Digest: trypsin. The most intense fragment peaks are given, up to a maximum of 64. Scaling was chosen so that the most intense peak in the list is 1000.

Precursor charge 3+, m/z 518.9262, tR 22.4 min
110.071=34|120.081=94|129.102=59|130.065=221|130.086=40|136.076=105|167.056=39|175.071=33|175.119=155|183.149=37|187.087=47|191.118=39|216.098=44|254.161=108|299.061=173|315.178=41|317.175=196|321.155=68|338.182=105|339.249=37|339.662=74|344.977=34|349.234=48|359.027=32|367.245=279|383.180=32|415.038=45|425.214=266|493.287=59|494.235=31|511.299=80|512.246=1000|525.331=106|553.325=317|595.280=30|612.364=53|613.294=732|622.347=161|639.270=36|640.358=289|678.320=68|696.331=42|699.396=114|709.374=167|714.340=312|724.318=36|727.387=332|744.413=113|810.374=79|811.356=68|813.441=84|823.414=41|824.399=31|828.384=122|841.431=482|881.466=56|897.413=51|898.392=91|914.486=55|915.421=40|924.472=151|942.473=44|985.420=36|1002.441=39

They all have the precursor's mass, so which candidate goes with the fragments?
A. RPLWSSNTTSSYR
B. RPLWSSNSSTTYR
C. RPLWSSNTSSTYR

A fits best.

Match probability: 0.99
Peak identities:
136.076  imm Y
175.071  int(SS)
175.119  y1+
216.098  int(NT)
254.161  b2+
321.155  y2-NH3+
338.182  y2+
339.249  a3+
349.234  b3-H2O+
367.245  b3+
425.214  y3+
494.235  y4-H2O+
512.246  y4+
525.331  a4+
553.325  b4+
595.280  y5-H2O+
612.364  a5+
613.294  y5+
622.347  b5-H2O+
640.358  b5+
696.331  y6-H2O+
699.396  a6+
709.374  b6-H2O+
714.340  y6+
727.387  b6+
810.374  y7-H2O+
811.356  y7-NH3+
813.441  a7+
823.414  b7-H2O+
824.399  b7-NH3+
828.384  y7+
841.431  b7+
897.413  y8-H2O+
898.392  y8-NH3+
914.486  a8+
915.421  y8+
924.472  b8-H2O+
942.473  b8+
985.420  y9-NH3+
1002.441  y9+